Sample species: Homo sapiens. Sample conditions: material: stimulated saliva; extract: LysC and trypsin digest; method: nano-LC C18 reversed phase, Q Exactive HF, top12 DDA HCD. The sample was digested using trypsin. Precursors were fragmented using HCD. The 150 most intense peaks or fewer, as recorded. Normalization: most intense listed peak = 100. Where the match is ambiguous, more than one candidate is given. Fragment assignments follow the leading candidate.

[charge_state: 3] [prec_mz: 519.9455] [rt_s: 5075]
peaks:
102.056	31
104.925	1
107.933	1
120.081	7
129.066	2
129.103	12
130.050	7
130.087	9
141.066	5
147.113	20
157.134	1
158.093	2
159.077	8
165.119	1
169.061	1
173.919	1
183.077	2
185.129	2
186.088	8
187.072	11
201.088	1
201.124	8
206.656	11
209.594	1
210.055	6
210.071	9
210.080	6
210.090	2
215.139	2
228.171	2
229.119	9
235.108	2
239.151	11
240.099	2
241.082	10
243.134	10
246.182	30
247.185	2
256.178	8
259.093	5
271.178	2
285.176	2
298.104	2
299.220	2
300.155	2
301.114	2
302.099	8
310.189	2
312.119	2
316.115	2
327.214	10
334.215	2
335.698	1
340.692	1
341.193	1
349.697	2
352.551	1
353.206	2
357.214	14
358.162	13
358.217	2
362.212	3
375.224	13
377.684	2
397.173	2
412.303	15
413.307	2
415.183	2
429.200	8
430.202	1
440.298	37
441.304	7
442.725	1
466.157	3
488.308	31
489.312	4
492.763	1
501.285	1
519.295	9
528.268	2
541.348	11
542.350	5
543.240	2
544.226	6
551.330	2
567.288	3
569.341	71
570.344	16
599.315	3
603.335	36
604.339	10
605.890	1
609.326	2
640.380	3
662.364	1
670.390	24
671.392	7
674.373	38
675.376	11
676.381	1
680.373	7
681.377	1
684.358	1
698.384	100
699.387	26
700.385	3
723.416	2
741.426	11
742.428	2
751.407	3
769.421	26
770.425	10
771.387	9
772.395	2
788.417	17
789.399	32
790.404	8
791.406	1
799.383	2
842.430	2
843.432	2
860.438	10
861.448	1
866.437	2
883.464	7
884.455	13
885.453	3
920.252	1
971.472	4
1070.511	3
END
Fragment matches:
102.056,Imm-E
120.081,b2-NH3(2+)
129.103,y1-H2O
130.087,y1-NH3
147.113,y1
157.134,int(AL-CO)
159.077,int(AN[+0.9840]-CO)
183.077,int(EA-H2O)
185.129,int(AL)
187.072,int(AN[+0.9840])
201.088,int(EA)
201.124,int(DL-CO)
215.139,int(LE-CO)
228.171,y2-H2O
229.119,int(DL)
239.151,b2-NH3
241.082,int(EE-H2O)
243.134,int(LE)
246.182,y2
247.185,y2 M+1
256.178,b2
259.093,int(EE)
285.176,b5(2+)
298.104,int(EAN[+0.9840]-H2O)
299.220,a3
300.155,int(ADL)
302.099,int(N[+0.9840]AD)
310.189,b3-NH3
316.115,int(EAN[+0.9840])
327.214,b3
340.692,b6-H2O(2+)
349.697,b6(2+)
357.214,y3-H2O
358.162,int(DLE)
358.217,y3-H2O M+1
375.224,y3
412.303,a4
413.307,a4 M+1
415.183,int(N[+0.9840]ADL)
429.200,int(ADLE)
430.202,int(ADLE) M+1
440.298,b4
441.304,b4 M+1
442.725,b8(2+)
488.308,y4
489.312,y4 M+1
541.348,a5
542.350,a5 M+1
551.330,b5-H2O
569.341,b5
570.344,b5 M+1
603.335,y5
604.339,y5 M+1
670.390,a6
671.392,a6 M+1
674.373,y6
675.376,y6 M+1
676.381,y6 M+2
680.373,b6-H2O
681.377,b6-H2O M+1
698.384,b6
699.387,b6 M+1
700.385,b6 M+2
741.426,a7
742.428,a7 M+1
751.407,b7-H2O
769.421,b7
770.425,b7 M+1
771.387,y7-H2O
772.395,y7-H2O M+1
789.399,y7
790.404,y7 M+1
791.406,y7 M+2
842.430,y8-H2O
843.432,y8-H2O M+1
860.438,y8
861.448,y8 M+1
866.437,b8-H2O
884.455,b8
885.453,b8 M+1
971.472,y9-H2O
1070.511,b10
Proposed sequence: VRALEEAN[+0.9840]ADLEVK
Estimated confidence: high, 99%
Precursor error: +6.5 ppm | Order not fixed by the main ion series: V1-R2